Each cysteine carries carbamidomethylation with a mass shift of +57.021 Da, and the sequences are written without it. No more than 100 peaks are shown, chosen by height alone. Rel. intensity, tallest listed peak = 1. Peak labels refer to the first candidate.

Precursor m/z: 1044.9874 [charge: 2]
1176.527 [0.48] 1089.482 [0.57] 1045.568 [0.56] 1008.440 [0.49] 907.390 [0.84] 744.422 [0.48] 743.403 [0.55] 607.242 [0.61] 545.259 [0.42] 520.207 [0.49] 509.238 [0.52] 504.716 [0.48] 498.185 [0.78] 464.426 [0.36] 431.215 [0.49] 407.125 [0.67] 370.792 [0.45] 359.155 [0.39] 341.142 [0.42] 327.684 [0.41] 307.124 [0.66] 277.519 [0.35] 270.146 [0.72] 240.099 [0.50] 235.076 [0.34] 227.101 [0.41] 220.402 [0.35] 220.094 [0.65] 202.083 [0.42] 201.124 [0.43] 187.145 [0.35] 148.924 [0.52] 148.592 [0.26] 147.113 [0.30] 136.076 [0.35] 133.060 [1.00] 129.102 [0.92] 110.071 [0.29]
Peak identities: 133.06: y1 +N, 220.09: y2 +S, 307.12: y3 +S, 235.08: b2 +M(ox)S, 407.13: b4 +GD, 520.21: b5 +L, 607.24: b6 +S, 907.39: b9 +SNV, 1008.44: b10 +T, 202.08: y2-H2O, 1089.48: b11-H2O, 1176.53: b12-H2O
Leading candidate: M(ox)SGDLSSNVTVSVTSSTISSN
How sure: 0.90
Other contenders: none
PTMs: oxidation on M1
Formula: C82H141N23O38S
Theoretical neutral mass: 2087.9529 Da
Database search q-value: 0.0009
From protein: Keratin, type II cytoskeletal 2 epidermal (KRT2, P35908)
Precursor neutral mass: 2087.960 Da
Peptide ends: one end was not made by the enzyme

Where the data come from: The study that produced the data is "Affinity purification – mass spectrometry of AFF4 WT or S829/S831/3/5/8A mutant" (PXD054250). Taxonomy: Homo sapiens. Sample conditions: strain: HEK293T; material: cells; treatment: insulin; dose: 100 nM; time: 30 min; extract: anti-FLAG immunoprecipitation. The protease used was trypsin. The instrument used was Orbitrap Fusion Lumos. Charge deconvolution was applied to those fragments whose charge was readable.